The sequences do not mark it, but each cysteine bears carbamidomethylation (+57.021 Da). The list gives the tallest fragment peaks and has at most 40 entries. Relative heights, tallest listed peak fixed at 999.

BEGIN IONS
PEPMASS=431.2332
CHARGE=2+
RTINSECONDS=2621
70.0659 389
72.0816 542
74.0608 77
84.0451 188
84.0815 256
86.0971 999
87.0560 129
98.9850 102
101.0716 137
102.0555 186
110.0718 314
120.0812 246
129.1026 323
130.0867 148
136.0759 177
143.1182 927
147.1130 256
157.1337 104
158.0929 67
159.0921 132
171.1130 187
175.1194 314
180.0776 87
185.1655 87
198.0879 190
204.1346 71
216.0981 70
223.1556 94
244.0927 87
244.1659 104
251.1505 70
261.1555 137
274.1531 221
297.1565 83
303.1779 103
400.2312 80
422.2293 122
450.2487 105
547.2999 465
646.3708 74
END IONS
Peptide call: QSVPFQR
Confidence: very high
Could also be: none close
Modified residues: none | Calculated mass: 860.4505 Da | Cleavages seen: 5 of 6 | Observed mass: 860.452 Da | Order not shown by the fragments: Q1-S2
Peak assignments: 175.1194 is y1, 303.1779 is y2, 450.2487 is y3, 547.2999 is y4, 274.1531 is y4²⁺, 646.3708 is y5, 216.0981 is b2, 158.0929 is y1-NH3, 198.0879 is b2-H2O, 297.1565 is b3-H2O, 101.0716 is a1, 422.2293 is prec-H2O²⁺, 70.0659 is imm(P), 72.0816 is imm(V), 84.0451 is imm(Q-NH3), 120.0812 is imm(F)

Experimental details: The study's record names Caenorhabditis elegans and Homo sapiens. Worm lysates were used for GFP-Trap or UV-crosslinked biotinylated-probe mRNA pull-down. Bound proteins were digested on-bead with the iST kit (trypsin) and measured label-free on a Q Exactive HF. Protease: trypsin. The instrument in this experiment was Q Exactive HF; ions were fragmented by HCD.